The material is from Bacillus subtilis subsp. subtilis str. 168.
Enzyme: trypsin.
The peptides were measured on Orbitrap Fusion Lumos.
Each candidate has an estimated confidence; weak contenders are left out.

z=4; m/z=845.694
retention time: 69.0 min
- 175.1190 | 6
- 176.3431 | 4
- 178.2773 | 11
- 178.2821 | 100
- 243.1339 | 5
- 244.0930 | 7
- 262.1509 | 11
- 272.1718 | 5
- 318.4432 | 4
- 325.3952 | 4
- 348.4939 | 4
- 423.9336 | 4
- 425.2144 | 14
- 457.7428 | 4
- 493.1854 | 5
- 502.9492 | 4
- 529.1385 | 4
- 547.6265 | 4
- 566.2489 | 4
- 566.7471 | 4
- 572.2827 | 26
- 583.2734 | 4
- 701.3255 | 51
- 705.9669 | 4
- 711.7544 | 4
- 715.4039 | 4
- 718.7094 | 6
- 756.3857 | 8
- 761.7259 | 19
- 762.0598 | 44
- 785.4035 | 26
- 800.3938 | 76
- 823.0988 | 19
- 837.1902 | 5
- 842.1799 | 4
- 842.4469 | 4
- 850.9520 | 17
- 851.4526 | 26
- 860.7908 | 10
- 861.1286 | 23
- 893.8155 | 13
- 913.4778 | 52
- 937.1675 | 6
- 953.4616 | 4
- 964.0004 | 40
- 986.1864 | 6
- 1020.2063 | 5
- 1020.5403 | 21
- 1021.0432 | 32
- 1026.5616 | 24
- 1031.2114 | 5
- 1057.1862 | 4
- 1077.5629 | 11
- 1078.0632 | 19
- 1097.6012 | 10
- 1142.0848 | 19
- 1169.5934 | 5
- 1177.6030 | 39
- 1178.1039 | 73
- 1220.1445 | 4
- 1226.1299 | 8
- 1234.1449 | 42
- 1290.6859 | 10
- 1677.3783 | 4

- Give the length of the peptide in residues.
  29 residues.

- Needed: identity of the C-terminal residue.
  Arginine, symbol R.

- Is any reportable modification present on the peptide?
  The answer is no.

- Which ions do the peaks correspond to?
  y1 +R	175.1190
y2 +S	262.1509
y3 +Y	425.2144
y4 +F	572.2827
y5 +E	701.3255
y6 +V	800.3938
y7 +I	913.4778
y8 +L	1026.5616
y9 +A	1097.6012
b2 +LE	243.1339
b15++	850.9520
b17++ +PE	964.0004
b18++ +I	1020.5403
b19++ +N	1077.5629
b19+++	718.7094
b20++ +E	1142.0848
b20+++	761.7259
b21++ +A	1177.6030
b21+++	785.4035
b22++ +L	1234.1449
b22+++	823.0988
b23++ +I	1290.6859
b23+++	860.7908
b24+++ +V	893.8155
internal NE	244.0930
internal PEINE	583.2734
b20+++ isotope	762.0598
b15++ isotope	851.4526
b23+++ isotope	861.1286
b18++ isotope	1021.0432
b19++ isotope	1078.0632
b21++ isotope	1178.1039

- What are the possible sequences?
  - LEGTFTRLPERSELAPEINEALIVEFYSR - 99%